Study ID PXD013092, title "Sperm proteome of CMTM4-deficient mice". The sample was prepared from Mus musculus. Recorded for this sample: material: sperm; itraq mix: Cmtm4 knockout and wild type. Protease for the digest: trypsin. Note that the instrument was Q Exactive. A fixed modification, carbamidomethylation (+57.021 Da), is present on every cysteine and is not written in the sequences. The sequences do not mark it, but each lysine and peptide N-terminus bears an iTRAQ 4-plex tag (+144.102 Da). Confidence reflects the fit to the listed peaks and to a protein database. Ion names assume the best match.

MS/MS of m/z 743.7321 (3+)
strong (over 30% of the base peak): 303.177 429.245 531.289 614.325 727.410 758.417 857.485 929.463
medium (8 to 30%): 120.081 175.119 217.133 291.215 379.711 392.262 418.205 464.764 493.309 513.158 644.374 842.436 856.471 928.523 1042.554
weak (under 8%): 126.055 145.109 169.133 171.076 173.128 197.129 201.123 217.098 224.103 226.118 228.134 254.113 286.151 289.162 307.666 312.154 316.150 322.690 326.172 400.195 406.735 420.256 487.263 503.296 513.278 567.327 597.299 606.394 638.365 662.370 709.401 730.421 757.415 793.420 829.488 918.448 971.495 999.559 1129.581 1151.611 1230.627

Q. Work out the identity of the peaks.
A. [(175.119, "y1+ +R"), (303.177, "y2+ +Q"), (614.325, "y5+ +PVD"), (307.666, "y5++"), (727.410, "y6+ +L"), (842.436, "y7+ +D"), (929.463, "y8+ +S"), (1042.554, "y9+ +I"), (1129.581, "y10+ +S"), (1230.627, "y11+ +T"), (793.420, "y15++"), (418.205, "b3+ +DGT"), (531.289, "b4+ +I"), (644.374, "b5+ +L"), (758.417, "b6+ +N"), (857.485, "b7+ +V"), (928.523, "b8+ +A"), (999.559, "b9+ +A"), (286.151, "y2-NH3+"), (597.299, "y5-NH3+"), (709.401, "y6-H2O+"), (400.195, "b3-H2O+"), (513.278, "b4-H2O+"), (289.162, "a2+"), (503.296, "a4+"), (730.421, "a6+"), (829.488, "a7+"), (169.133, "int(PV-CO)"), (173.128, "int(SI-CO)"), (197.129, "int(PV)"), (201.123, "int(SI)"), (228.134, "int(LN)"), (312.154, "int(PVD)"), (316.150, "int(ISD)"), (326.172, "int(DLP)"), (145.109, "intact tag")]

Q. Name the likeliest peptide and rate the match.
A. DGTILNVAATSISDLPVDQR
Estimated confidence: 0.99

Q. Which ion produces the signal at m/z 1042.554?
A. The peak at m/z 1042.554 belongs to y9+, i.e. the last 9 residues (ISDLPVDQR), charge 1+.

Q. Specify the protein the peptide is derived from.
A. Polyunsaturated fatty acid lipoxygenase ALOX15 (Alox15, P39654), residues 147 to 166.

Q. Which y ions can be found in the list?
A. y1, y2, y5, y6, y7, y8, y9, y10, y11 and y15.

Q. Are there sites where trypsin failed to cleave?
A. No, none.